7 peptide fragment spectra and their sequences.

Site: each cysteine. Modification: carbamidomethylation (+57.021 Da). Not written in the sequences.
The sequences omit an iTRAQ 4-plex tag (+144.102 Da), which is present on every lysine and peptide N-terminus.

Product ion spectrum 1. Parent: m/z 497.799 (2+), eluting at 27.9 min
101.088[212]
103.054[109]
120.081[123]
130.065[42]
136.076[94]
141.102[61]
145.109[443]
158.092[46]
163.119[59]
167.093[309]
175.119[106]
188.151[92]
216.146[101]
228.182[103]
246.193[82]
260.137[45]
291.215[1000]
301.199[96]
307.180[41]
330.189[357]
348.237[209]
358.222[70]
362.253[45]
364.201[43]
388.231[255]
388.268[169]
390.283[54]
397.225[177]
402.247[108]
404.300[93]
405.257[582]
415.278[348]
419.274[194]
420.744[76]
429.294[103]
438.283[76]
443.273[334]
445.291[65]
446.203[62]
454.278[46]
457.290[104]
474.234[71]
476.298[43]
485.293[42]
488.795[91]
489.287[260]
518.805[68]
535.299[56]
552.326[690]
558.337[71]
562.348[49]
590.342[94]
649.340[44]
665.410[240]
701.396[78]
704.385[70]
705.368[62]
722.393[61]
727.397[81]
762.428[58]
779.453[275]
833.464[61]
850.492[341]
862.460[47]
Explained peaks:
- F immonium, 120.081
- tag ion, 145.109
- y(1)+, 291.215
- y(2)+, 348.237
- y(3)-NH3+, 388.231
- b(2)+, 405.257
- prec-H2O++, 488.795
- prec-NH3++, 489.287
- a(5)+, 562.348
- b(5)+, 590.342
- b(7)+, 704.385
Match: LFGAGGGK [95%]

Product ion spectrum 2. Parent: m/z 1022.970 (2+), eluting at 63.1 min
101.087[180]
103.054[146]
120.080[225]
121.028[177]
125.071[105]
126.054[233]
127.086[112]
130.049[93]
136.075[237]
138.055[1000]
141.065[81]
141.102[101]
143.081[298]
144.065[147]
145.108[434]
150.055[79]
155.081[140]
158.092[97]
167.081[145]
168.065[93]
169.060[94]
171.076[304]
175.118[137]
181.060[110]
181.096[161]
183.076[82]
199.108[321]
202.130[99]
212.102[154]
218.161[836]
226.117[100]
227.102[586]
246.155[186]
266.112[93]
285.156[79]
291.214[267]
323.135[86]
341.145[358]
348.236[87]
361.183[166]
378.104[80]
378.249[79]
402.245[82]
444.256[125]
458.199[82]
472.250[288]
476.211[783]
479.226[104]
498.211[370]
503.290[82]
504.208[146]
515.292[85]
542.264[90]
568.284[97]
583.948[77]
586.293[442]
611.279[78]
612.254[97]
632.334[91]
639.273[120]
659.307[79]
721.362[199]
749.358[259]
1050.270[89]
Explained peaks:
- Y immonium, 136.075
- tag ion, 145.108
- y(1)-NH3+, 158.092
- y(1)+, 175.118
- a(1)+, 218.161
- b(1)+, 246.155
- PEN-H2O internal, 323.135
- PEN internal, 341.145
- a(3)+, 444.256
- b(3)+, 472.250
- y(3)+, 498.211
- PENY internal, 504.208
- b(4)-H2O+, 568.284
- b(4)+, 586.293
- y(4)+, 612.254
- a(5)+, 721.362
- b(5)+, 749.358
Match: TPENYPNAGLTMNYCR [90%]

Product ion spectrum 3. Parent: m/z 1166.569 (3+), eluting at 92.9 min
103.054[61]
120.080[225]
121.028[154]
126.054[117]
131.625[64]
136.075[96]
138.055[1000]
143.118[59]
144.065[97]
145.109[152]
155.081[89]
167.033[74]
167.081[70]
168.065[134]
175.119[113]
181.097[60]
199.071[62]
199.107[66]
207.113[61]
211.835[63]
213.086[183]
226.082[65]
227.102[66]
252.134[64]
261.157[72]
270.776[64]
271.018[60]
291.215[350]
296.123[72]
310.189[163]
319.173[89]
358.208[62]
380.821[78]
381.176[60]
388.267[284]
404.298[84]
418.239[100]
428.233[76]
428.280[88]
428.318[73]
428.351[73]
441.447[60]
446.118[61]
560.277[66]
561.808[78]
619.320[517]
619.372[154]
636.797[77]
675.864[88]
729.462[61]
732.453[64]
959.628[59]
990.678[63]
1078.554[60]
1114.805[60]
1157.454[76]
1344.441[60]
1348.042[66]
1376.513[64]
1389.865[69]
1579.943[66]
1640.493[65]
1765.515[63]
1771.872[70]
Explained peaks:
- F immonium, 120.080
- Y immonium, 136.075
- tag ion, 145.109
- y(1)+, 175.119
- b(3)++, 310.189
- y(3)+, 319.173
- y(4)+, 418.239
- b(7)++, 561.808
- b(8)++, 619.320
- b(3)+, 619.372
- b(9)++, 675.864
- b(4)+, 732.453
Match: KSDLFQDDLYPDTAGPEAALEAEEWVSGR [90%]

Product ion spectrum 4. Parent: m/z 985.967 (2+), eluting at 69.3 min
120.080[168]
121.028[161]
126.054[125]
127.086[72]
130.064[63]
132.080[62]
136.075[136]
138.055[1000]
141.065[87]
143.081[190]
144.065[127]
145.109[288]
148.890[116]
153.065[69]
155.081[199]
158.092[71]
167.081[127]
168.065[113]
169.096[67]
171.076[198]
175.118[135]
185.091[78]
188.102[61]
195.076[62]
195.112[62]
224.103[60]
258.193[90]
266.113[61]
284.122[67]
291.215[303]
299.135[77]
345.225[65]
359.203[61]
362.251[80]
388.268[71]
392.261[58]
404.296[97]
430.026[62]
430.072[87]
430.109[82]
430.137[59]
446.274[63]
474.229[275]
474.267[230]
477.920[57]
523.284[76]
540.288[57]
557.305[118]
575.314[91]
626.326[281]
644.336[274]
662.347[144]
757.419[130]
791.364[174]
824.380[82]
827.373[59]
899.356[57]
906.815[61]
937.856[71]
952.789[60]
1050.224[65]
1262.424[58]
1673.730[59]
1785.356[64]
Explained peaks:
- Y immonium, 136.075
- tag ion, 145.109
- y(1)-NH3+, 158.092
- y(1)+, 175.118
- b(1)+, 258.193
- b(2)+, 345.225
- a(3)+, 446.274
- b(3)+, 474.267
- b(4)-H2O+, 557.305
- b(4)+, 575.314
- b(5)-H2O+, 644.336
- b(5)+, 662.347
- b(6)-H2O+, 757.419
Match: ISETSLPPDM(ox)YECLR [90%]

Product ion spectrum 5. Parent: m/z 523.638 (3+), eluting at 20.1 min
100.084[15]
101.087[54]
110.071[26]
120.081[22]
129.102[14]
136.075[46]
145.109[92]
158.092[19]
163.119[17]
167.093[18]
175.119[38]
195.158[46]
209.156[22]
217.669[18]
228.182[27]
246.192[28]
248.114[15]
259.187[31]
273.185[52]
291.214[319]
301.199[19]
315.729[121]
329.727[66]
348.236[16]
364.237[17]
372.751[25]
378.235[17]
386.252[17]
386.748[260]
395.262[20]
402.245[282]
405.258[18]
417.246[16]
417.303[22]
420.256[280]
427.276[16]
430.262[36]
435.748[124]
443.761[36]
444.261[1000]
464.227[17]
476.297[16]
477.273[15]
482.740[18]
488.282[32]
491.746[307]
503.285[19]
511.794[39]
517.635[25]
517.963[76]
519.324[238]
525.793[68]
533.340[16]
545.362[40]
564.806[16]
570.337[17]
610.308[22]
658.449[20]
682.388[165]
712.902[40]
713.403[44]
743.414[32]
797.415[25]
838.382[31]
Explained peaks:
- Y immonium, 136.075
- tag ion, 145.109
- b(1)++, 209.156
- b(2)++, 273.185
- y(1)+, 291.214
- b(3)++, 329.727
- b(4)-NH3++, 378.235
- b(4)++, 386.748
- y(2)-H2O+, 402.245
- b(1)+, 417.303
- y(2)+, 420.256
- b(5)-NH3++, 435.748
- b(5)++, 444.261
- prec-H2O+++, 517.635
- prec-NH3+++, 517.963
- y(3)+, 519.324
- b(6)++, 525.793
- b(2)+, 545.362
- b(3)+, 658.449
- y(4)+, 682.388
- y(5)+, 797.415
Match: KQINDYVEK [99%]

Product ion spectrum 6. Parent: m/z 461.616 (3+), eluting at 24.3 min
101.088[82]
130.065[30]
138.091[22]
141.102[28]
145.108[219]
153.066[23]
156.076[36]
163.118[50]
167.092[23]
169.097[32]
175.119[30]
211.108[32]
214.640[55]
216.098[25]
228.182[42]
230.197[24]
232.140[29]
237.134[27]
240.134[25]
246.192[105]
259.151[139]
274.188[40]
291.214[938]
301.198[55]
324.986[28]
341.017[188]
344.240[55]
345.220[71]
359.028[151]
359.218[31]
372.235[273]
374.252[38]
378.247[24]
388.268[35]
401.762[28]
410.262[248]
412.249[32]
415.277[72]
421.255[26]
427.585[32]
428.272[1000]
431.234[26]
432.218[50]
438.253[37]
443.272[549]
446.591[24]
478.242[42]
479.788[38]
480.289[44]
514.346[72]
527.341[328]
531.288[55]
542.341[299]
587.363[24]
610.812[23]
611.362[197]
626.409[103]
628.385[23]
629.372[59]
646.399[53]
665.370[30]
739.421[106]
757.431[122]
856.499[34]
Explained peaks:
- tag ion, 145.108
- y(2)++, 214.640
- SQ internal, 216.098
- VH internal, 237.134
- b(1)+, 259.151
- y(1)-NH3+, 274.188
- y(1)+, 291.214
- a(2)+, 344.240
- b(2)+, 372.235
- y(2)-H2O+, 410.262
- y(6)-H2O++, 412.249
- a(3)+, 415.277
- y(6)++, 421.255
- y(2)+, 428.272
- b(3)+, 443.272
- a(4)+, 514.346
- y(3)+, 527.341
- b(4)+, 542.341
- b(5)-H2O+, 611.362
- y(4)+, 626.409
- b(5)+, 629.372
- b(6)-H2O+, 739.421
- b(6)+, 757.431
- b(7)+, 856.499
Match: NLAVSQVVHK [99%]

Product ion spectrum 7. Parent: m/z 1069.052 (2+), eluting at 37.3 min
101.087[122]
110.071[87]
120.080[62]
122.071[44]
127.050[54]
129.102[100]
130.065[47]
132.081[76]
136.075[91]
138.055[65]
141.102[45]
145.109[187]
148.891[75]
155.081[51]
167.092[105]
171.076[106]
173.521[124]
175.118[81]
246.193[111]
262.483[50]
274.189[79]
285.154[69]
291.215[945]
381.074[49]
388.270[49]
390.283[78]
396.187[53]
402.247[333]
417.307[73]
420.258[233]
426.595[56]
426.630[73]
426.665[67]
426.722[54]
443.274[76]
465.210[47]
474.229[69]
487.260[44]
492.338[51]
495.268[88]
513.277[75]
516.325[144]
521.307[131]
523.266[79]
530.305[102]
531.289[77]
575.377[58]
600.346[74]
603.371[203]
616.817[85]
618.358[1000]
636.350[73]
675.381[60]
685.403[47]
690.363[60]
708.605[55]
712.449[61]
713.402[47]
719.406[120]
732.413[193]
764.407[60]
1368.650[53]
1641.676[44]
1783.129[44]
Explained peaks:
- tag ion, 145.109
- y(1)-NH3+, 274.189
- y(1)+, 291.215
- y(2)-H2O+, 402.247
- b(1)+, 417.307
- y(2)+, 420.258
- y(3)+, 521.307
- a(3)+, 575.377
- y(4)-H2O+, 600.346
- b(3)+, 603.371
- b(8)++, 616.817
- y(4)+, 618.358
- y(5)+, 719.406
- b(4)+, 732.413
Match: KGEELEEEWTPTEK [99%]

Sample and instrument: Taxon: Homo sapiens. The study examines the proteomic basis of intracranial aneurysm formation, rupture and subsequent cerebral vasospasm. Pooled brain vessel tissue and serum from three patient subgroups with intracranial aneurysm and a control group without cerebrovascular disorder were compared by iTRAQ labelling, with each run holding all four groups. Experimental condition: material: brain vessel tissue; groups in itraq mix: control and three intracranial aneurysm subgroups (pooled). The protease here was trypsin. Fragmentation: HCD; instrument: LTQ Orbitrap.